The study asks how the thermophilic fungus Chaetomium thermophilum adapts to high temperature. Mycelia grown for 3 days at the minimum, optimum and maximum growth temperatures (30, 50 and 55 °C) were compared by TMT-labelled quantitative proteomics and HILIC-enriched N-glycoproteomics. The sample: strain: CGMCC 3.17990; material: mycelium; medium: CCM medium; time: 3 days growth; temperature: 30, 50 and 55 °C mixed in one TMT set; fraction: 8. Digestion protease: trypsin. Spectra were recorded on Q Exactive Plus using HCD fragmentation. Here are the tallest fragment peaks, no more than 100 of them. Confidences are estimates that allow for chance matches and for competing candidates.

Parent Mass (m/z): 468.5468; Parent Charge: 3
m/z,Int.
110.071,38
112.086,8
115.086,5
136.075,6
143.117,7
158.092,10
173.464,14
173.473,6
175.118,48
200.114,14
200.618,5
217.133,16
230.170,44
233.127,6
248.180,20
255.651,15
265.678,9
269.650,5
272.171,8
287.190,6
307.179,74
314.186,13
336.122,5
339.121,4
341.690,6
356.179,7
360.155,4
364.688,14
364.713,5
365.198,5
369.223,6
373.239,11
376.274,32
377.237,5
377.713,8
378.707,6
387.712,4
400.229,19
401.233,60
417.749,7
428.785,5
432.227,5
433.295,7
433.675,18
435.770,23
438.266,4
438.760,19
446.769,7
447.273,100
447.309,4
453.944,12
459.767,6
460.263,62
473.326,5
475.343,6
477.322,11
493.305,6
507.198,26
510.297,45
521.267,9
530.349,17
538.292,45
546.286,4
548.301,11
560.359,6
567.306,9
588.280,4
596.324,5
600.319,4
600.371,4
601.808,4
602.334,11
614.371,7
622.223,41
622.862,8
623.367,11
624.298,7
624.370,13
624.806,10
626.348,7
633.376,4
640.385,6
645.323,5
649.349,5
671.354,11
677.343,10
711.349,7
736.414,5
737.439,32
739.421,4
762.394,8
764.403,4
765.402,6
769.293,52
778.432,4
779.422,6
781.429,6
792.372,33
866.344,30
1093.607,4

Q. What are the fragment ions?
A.
401.233  b2
769.293  y6
175.118  y1
538.292  b3
510.297  a3
230.170  whole tag
622.223  y5
110.071  immonium H
866.344  y7
507.198  y4
433.675  y7 2+
373.239  a2
158.092  y1-NH3
521.267  b3-NH3
112.086  immonium R-NH3
287.190  b1
269.650  b3 2+
360.155  internal PFD
764.403  b5-H2O

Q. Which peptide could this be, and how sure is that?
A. {"[TMT6plex]-GNHPFDC[Carbamidomethyl]GDR": "99%"}

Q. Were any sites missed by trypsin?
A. There are none.

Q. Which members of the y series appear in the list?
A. y1, y4, y5, y6 and y7.